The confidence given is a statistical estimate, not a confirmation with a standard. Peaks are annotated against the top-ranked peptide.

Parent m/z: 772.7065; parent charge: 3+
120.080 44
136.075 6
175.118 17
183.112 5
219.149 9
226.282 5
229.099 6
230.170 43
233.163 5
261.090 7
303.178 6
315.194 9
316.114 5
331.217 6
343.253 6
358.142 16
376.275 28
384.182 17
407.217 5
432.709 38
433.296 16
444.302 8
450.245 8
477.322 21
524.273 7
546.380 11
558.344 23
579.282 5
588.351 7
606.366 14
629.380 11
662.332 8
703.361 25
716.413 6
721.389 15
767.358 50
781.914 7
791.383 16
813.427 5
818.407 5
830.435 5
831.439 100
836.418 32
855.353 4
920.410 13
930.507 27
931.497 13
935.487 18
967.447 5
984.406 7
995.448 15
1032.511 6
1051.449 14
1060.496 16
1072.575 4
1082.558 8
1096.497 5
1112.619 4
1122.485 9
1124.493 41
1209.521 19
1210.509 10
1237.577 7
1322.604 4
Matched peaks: 831.439 b6, 120.080 imm(F), 230.170 cleaved tag, 930.507 b7, 558.344 b3, 1209.521 y10-CH4SO, 175.118 y1, 1051.449 y8-CH4SO, 920.410 y7-CH4SO, 629.380 b4, 1122.485 y9-CH4SO, 450.245 y3, 444.302 b2, 984.406 y7, 331.217 b1, 716.413 b5, 303.178 y2, 579.282 y4, 813.427 b6-H2O, 1112.619 b9-H2O, 1322.604 y11-CH4SO
Best candidate: [TMT6plex]-TLNASDVLSAMEEM[Oxidation]EFQR, secure
Modified residues: a TMT 6/10/11-plex tag on the N-terminus and oxidation on M14; Formula: C94[13C]4H159N24[15N]O35S2; Precursor mass error: +0.0 ppm; Intensity explained: 40%; Bond coverage: 12 of 17; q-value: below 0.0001; Protein match: DNA polymerase epsilon subunit 3 (POLE3, Q9NRF9); Protein positions: 63-80; Species: Homo sapiens; Order taken from the database: L8-M11, E12-M14

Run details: Sample: Homo sapiens. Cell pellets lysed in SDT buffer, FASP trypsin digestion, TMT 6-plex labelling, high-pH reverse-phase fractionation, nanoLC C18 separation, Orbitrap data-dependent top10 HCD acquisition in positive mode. Protein digestion was performed with trypsin. Instrument = Orbitrap Fusion; fragmentation = HCD.